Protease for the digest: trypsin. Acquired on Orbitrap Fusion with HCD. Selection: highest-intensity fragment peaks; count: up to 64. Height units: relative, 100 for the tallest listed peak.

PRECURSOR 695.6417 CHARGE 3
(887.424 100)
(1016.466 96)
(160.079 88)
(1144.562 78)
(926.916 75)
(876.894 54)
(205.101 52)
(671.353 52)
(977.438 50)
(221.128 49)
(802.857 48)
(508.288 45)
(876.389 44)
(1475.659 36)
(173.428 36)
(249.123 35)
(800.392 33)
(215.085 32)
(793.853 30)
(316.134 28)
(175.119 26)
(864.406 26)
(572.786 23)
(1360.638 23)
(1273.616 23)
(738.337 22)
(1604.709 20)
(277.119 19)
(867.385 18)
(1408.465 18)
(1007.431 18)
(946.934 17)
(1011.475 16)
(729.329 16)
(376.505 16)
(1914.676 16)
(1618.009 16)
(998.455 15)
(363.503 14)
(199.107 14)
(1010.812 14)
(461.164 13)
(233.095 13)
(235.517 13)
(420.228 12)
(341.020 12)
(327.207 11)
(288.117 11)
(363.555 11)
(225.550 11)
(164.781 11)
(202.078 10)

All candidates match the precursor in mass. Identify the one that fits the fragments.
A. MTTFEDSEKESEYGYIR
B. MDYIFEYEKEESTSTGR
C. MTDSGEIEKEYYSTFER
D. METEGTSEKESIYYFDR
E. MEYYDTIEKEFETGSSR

Result: A, MTTFEDSEKESEYGYIR. How many b and y ions match? 18 for A, 3 for B, 4 for C, 2 for D and 2 for E.

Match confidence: 99%
What each peak is: y7 = 887.424; y8 = 1016.466; y9 = 1144.562; y15 2+ = 926.916; y14 2+ isotope = 876.894; a2 = 205.101; y5 = 671.353; y16 2+ = 977.438; int TF-CO = 221.128; y13 2+ = 802.857; y4 = 508.288; y14 2+ = 876.389; y12 = 1475.659; int TF = 249.123; y6 = 800.392; b2-H2O = 215.085; y13-H2O 2+ = 793.853; b3-H2O = 316.134; y1 = 175.119; y9 2+ = 572.786; y11 = 1360.638; y10 = 1273.616; y12 2+ = 738.337; y13 = 1604.709; int FE = 277.119; y14-H2O 2+ = 867.385; y12-H2O 2+ = 729.329; y8-H2O = 998.455; b2 = 233.095